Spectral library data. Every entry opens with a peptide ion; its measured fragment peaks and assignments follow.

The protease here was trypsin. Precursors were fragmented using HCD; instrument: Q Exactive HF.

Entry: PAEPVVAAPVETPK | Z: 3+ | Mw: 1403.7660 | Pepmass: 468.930
m/z (Th) & I(rel) & label \\
102.055 & 278 & imm. E \\
110.071 & 289 &  \\
120.081 & 930 &  \\
129.066 & 272 &  \\
129.102 & 340 & y1-H2O \\
130.086 & 109 & y1-NH3 \\
136.076 & 999 &  \\
143.118 & 106 &  \\
147.076 & 526 &  \\
147.113 & 181 & y1 \\
157.060 & 154 &  \\
159.092 & 112 &  \\
169.097 & 149 & b2 \\
169.133 & 269 &  \\
175.071 & 285 &  \\
175.119 & 344 &  \\
177.102 & 221 &  \\
197.128 & 291 &  \\
214.082 & 210 &  \\
215.139 & 65 &  \\
244.165 & 156 & y2 \\
272.171 & 62 &  \\
283.144 & 396 &  \\
298.141 & 314 & b3 \\
335.691 & 307 & y6^2 \\
345.224 & 297 &  \\
367.196 & 209 &  \\
427.216 & 150 & internal PVET \\
444.294 & 436 &  \\
466.154 & 210 &  \\
494.261 & 304 & b5 \\
559.320 & 620 &  \\
566.272 & 117 &  \\
573.321 & 117 & y5 \\
593.332 & 277 & b6 \\
627.314 & 260 &  \\
664.366 & 114 & b7 \\
670.375 & 428 & y6 \\
706.386 & 173 &  \\
763.408 & 718 &  \\
$$$$
Assignment confidence: very high